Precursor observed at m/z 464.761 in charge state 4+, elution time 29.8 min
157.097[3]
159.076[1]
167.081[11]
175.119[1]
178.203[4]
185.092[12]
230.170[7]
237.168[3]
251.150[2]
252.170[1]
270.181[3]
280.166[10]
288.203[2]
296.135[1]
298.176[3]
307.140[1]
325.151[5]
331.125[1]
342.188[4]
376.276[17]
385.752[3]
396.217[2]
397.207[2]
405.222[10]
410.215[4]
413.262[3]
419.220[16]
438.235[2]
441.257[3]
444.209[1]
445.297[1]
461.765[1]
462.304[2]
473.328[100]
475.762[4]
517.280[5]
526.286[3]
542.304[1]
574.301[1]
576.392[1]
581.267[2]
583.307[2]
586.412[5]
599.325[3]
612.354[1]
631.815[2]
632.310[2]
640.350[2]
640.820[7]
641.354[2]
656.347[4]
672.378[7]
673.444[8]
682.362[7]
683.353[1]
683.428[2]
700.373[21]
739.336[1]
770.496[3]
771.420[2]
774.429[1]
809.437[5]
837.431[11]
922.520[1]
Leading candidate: RGQVTGTHLTNDISK(+229.16)
Conf.: 99%
Elemental formula: C75[13C]4H135N24[15N]O26
Explained intensity: 40%
Bonds covered: 11 of 14
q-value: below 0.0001
Precursor neutral mass: 1855.015 Da
Order taken from the database: R1-Q3, I13-S14
Peaks accounted for: 230.170: intact tag | 296.135: internal-GTH | 331.125: internal-TND | 342.188: b3 | 376.276: y1 | 410.215: b8-H2O++ | 413.262: a4 | 419.220: b8++ | 441.257: b4 | 444.209: internal-LTND | 445.297: y2-H2O | 475.762: b9++ | 517.280: b10-H2O++ | 526.286: b10++ | 542.304: b5 | 574.301: b11-H2O++ | 576.392: y3 | 583.307: b11++ | 599.325: b6 | 631.815: b12-H2O++ | 632.310: b12-NH3++ | 640.820: b12++ | 672.378: a7 | 682.362: b7-H2O | 683.353: b7-NH3 | 700.373: b7 | 809.437: a8 | 837.431: b8

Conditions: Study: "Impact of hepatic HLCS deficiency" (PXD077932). The sample was sourced from Mus musculus. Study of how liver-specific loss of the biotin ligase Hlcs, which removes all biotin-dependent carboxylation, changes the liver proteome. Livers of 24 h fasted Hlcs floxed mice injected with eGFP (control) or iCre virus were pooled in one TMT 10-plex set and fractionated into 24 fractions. The sample: run type: fraction series; material: liver; genotype: Hlcs floxed; time: 24 h fasted; tmt mix: eGFP-injected control and iCre-injected Hlcs liver knockout; fraction: 22. Peptides were produced with trypsin as the protease. Fragmentation: HCD; instrument: Orbitrap Fusion Lumos.